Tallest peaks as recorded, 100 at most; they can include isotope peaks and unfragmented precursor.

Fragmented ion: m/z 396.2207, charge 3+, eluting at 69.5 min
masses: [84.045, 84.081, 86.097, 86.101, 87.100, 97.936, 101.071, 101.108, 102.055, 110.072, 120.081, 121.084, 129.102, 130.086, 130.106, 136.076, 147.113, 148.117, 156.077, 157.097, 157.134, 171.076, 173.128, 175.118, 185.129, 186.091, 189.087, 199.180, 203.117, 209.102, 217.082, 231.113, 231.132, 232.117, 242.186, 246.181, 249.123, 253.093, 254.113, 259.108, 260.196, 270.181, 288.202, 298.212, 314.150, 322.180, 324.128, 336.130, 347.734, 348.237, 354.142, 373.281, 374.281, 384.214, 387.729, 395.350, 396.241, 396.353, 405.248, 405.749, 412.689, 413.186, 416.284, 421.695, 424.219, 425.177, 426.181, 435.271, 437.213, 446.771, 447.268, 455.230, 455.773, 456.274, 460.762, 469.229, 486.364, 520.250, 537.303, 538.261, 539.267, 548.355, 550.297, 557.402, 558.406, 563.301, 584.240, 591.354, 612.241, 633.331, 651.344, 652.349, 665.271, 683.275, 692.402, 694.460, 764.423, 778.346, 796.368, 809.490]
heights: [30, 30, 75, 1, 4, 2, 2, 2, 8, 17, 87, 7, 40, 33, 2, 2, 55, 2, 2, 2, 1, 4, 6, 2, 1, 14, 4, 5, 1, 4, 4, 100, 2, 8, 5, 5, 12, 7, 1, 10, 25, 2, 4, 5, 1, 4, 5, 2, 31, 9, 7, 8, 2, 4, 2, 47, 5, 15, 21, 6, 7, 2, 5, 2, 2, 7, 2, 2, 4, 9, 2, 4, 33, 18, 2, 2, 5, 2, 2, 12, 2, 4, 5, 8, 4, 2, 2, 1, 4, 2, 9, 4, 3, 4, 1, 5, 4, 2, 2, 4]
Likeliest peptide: EFTDHALILK [high]
Mods: none | Theoretical neutral mass: 1185.6394 Da | Error: +0.8 ppm | Share of listed intensity explained: 68% | Bond coverage: 8 of 9 | Protein: Branched-chain-amino-acid aminotransferase (v1g246094, A7SLW1) | Position in protein: 70-79 | Taxon: Nematostella vectensis | Observed mass: 1185.640 Da | Order not fixed by the main ion series: E1-F2
Labelled peaks:
120.081	imm(F)
86.097	imm(L/I)
147.113	y1
129.102	y1-H2O
455.773	y8++
130.086	y1-NH3
347.734	y6++
84.081	imm(K-NH3)
84.045	imm(E-H2O)
260.196	y2
405.248	y7++
456.274	y8++ iso1
110.072	imm(H)
249.123	a2
259.108	b2-H2O
348.237	y6++ iso1
446.771	y8-H2O++
373.281	y3
102.055	a1
557.402	y5
253.093	int. DH
354.142	int. TDH
121.084	imm(F) iso1
425.177	int. TDHA
405.749	y7++ iso1
324.128	int. DHA
694.460	y6
242.186	y2-H2O
298.212	int. ALI
486.364	y4
217.082	int. TD
437.213	int. DHAL
683.275	b6-H2O
558.406	y5 iso1
87.100	imm(L/I) iso1
209.102	int. HA
612.241	b5-H2O
809.490	y7
189.087	int. TD-CO
455.230	b8-H2O++
101.108	imm(K)
336.130	int. TDH-H2O
447.268	y8-H2O++ iso1
435.271	int. HALI
130.106	y1-H2O iso1
374.281	y3 iso1
426.181	int. TDHA iso1
796.368	b7-H2O
148.117	y1 iso1
185.129	int. AL
157.134	int. AL-CO

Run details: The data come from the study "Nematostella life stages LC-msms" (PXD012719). Sample species: Nematostella vectensis. The study compares proteomes, especially toxin abundances, across life stages of the sea anemone Nematostella vectensis. Unfertilized eggs (4 replicates) were re-run separately from other stages to avoid carry-over of abundant adult toxins, and one adult female sample was re-run for comparability with the earlier dataset. Proteolysis: trypsin. Setup: Q Exactive, HCD.